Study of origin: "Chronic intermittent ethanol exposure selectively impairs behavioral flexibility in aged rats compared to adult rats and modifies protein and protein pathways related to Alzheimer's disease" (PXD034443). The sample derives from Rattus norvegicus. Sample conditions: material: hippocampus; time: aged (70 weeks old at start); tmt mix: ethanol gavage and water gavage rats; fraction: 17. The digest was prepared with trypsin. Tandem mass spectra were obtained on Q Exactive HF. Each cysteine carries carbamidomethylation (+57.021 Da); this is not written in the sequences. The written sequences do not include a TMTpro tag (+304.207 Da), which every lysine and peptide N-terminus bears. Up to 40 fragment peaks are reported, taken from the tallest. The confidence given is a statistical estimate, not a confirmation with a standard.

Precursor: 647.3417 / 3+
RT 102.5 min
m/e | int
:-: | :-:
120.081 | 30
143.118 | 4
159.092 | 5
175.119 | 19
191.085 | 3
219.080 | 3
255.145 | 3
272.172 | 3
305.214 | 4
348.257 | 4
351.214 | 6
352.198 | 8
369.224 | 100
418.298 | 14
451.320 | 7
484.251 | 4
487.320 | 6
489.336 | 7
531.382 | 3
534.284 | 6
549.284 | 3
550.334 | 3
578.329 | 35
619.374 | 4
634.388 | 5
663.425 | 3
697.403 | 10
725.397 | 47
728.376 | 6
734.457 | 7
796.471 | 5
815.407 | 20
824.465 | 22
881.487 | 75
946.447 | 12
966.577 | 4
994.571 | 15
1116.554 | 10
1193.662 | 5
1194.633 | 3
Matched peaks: 175.119 -> y1 +R | 272.172 -> y2 +P | 369.224 -> y3 +P | 484.251 -> y4 +D | 728.376 -> y6 +MI | 815.407 -> y7 +S | 946.447 -> y8 +M | 1116.554 -> y10 +GL | 418.298 -> b1 +L | 578.329 -> b2 +C | 725.397 -> b3 +F | 824.465 -> b4 +V | 881.487 -> b5 +G | 994.571 -> b6 +L | 255.145 -> y2-17 | 351.214 -> y3-18 | 352.198 -> y3-17 | 1194.633 -> b8-18 | 550.334 -> a2 | 697.403 -> a3 | 796.471 -> a4 | 966.577 -> a6 | 191.085 -> int MS-28 | 219.080 -> int MS | 120.081 -> immonium F | 305.214 -> whole tag
Candidate sequences: {"LCFVGLMSMIDPPR": 0.99}
Mods: only the fixed ones
Chemical formula: C80[13C]7H143N19[15N]2O22S3
Calculated monoisotopic mass: 1939.0054 Da
Error: -1.1 ppm
Share of listed intensity explained: 87%
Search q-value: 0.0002
Neutral mass: 1939.003 Da